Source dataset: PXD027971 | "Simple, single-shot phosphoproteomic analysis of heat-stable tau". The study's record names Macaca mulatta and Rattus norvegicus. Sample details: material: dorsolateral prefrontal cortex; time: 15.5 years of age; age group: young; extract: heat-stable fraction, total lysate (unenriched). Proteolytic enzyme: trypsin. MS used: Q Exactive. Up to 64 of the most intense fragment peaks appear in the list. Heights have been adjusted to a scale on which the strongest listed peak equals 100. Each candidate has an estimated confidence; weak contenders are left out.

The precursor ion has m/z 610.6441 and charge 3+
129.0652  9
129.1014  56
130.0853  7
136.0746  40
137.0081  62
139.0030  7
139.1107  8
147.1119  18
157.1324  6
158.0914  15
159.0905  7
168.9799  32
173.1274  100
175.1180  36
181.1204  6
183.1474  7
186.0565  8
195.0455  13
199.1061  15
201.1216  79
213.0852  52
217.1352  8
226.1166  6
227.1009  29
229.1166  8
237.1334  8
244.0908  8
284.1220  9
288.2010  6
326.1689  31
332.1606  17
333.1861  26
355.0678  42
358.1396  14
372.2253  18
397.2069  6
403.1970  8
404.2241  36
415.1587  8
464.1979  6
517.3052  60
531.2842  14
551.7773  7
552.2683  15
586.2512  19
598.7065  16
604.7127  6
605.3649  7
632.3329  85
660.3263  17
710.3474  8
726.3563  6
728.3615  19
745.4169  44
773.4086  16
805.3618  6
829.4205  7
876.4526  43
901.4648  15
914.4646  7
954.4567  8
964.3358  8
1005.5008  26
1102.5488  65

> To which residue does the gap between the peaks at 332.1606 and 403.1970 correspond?
Here the gap is 71.0364, a match for alanine (A) with its residue mass of 71.0371.

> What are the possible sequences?
  TVMAPDLPEMLDLAGTR	0.99

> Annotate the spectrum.
a2 173.1274 | y6 632.3329 | b2 201.1216 | y10 1102.5488 | y5 517.3052 | internal PD 213.0852 | y7 745.4169 | y8 876.4526 | y4 404.2241 | y1 175.1180 | internal PDL 326.1689 | internal PE 227.1009 | y3 333.1861 | y9 1005.5008 | internal PEMLD 586.2512 | b7 728.3615 | b3 332.1606 | internal PE-CO 199.1061 | y1-NH3 158.0914 | internal PEM 358.1396 | internal AG 129.0652 | internal APD 284.1220 | b4 403.1970 | b9 954.4567 | b7-H2O 710.3474 | internal DL 229.1166 | internal MAPD 415.1587 | y10²⁺ 551.7773 | internal APDL 397.2069

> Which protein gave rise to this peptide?
Microtubule-associated protein 2 (Map2, P15146, Rattus norvegicus), residues 804 to 820; number of other genes with the same peptide: 2.

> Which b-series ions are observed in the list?
b2, b3, b4, b7 and b9.

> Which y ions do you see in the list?
y1, y3, y4, y5, y6, y7, y8, y9 and y10.

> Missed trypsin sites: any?
Zero.